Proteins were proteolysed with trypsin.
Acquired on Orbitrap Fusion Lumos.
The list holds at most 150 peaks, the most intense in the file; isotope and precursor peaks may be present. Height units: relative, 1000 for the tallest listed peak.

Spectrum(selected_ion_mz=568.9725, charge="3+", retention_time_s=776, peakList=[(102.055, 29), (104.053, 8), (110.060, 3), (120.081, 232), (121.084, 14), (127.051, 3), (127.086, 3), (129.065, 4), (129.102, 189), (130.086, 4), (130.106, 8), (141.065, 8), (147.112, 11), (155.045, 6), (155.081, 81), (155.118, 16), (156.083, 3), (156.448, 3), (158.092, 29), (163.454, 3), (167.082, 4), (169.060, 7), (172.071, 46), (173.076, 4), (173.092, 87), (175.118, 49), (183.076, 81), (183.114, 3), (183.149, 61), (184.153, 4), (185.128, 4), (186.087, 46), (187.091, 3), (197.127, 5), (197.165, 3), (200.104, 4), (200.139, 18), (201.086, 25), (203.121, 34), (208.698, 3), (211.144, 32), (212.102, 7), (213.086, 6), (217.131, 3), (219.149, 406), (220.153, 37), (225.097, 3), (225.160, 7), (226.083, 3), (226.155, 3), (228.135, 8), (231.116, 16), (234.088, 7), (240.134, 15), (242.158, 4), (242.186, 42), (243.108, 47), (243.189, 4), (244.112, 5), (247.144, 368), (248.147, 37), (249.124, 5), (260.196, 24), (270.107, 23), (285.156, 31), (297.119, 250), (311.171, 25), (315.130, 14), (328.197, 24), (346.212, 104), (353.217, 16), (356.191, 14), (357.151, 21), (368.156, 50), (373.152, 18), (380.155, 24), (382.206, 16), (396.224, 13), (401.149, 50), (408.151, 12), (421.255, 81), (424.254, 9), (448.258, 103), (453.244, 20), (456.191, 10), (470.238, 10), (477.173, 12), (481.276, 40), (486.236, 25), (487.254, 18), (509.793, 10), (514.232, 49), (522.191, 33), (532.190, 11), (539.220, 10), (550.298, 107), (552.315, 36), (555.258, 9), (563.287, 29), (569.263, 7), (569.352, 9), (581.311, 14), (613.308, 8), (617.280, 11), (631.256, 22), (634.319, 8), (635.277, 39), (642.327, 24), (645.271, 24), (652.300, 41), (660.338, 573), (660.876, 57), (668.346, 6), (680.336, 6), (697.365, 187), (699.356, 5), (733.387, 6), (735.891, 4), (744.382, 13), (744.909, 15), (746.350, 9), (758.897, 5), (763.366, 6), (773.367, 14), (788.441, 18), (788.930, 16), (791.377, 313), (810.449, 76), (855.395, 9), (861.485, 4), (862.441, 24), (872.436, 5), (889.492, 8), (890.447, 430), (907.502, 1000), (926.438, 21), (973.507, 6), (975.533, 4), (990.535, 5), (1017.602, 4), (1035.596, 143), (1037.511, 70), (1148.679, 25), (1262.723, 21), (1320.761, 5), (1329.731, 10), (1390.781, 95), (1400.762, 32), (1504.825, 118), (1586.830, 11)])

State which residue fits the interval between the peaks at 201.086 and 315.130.
Difference 114.044, in line with asparagine (N) (residue mass 114.043).

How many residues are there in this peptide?
A total of 15 residues.

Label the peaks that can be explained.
[(175.12, "y1 +R"), (421.26, "y3 +FV"), (550.30, "y4 +E"), (697.37, "y5 +F"), (810.45, "y6 +L"), (907.50, "y7 +P"), (1035.60, "y8 +K"), (1148.68, "y9 +L"), (1262.72, "y10 +N"), (1390.78, "y12 +AG"), (1504.83, "y13 +N"), (788.44, "y14^2 +A"), (201.09, "b2 +EA"), (315.13, "b3 +N"), (158.09, "y1-NH3"), (680.34, "y5-NH3"), (889.49, "y7-H2O"), (509.79, "y8-NH3^2"), (183.08, "b2-H2O"), (297.12, "b3-H2O"), (368.16, "b4-H2O"), (539.22, "b6-H2O"), (652.30, "b7-H2O"), (990.54, "b10-H2O"), (634.32, "b12-NH3^2"), (102.06, "a1"), (173.09, "a2"), (129.07, "AG internal"), (172.07, "GN internal"), (183.15, "PL-CO internal"), (186.09, "AN internal"), (200.14, "NL-CO internal"), (211.14, "PL internal"), (219.15, "FV-CO internal"), (226.16, "KP internal"), (228.14, "NL internal"), (242.19, "LK internal"), (243.11, "NAG internal"), (247.14, "FV internal"), (285.16, "GNL internal"), (356.19, "AGNL internal"), (357.15, "NAGN internal"), (487.25, "PLFE internal"), (733.39, "PLFEFV internal"), (120.08, "F immonium"), (121.08, "F immonium 13C"), (173.08, "GN internal 13C"), (184.15, "PL-CO internal 13C"), (187.09, "AN internal 13C"), (220.15, "FV-CO internal 13C"), (243.19, "LK internal 13C"), (244.11, "NAG internal 13C"), (248.15, "FV internal 13C")]

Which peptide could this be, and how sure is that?
EANAGNLKPLFEFVR
Estimated probability: 99%

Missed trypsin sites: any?
No, none.